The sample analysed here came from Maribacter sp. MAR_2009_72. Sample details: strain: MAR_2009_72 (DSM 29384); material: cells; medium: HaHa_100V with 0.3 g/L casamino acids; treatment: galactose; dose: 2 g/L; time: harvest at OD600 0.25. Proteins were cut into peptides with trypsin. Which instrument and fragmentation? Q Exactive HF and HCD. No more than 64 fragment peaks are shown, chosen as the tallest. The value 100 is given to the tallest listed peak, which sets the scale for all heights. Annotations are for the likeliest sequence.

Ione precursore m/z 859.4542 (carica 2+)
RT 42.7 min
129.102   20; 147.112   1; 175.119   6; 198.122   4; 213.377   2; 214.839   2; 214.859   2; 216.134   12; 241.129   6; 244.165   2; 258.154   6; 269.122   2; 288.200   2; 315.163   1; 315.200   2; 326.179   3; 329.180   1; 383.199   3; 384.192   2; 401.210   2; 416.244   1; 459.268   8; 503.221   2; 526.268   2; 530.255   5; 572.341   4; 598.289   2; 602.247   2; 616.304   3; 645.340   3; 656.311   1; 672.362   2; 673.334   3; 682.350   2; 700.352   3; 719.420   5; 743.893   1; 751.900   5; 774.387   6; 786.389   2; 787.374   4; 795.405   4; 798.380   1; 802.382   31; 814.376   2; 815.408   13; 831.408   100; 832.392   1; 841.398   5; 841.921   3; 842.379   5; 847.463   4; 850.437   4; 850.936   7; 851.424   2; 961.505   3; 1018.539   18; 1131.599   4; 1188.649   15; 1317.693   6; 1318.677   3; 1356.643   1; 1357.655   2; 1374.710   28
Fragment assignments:
175.119 → y1
288.200 → y2
459.268 → y4
572.341 → y5
719.420 → y6
847.463 → y7
961.505 → y8
1018.539 → y9
1188.649 → y11
1317.693 → y12
1374.710 → y13
751.900 → y14++
401.210 → b5
530.255 → b6
700.352 → b8
326.179 → b4-H2O
383.199 → b5-H2O
384.192 → b5-NH3
682.350 → b8-H2O
672.362 → a8
850.437 → parent-H2O++
850.936 → parent-NH3++
315.163 → int(KGE)
Top hit: GASKGEGLGNQFLGNIR 99%
Mods: none; Chemical formula: C73H120N24O24; Calculated mass: 1716.8907 Da; Matched intensity: 34%; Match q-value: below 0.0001; Measured neutral mass: 1716.894 Da; Order not fixed by the main ion series: G1-S3, G7-L8, G14-N15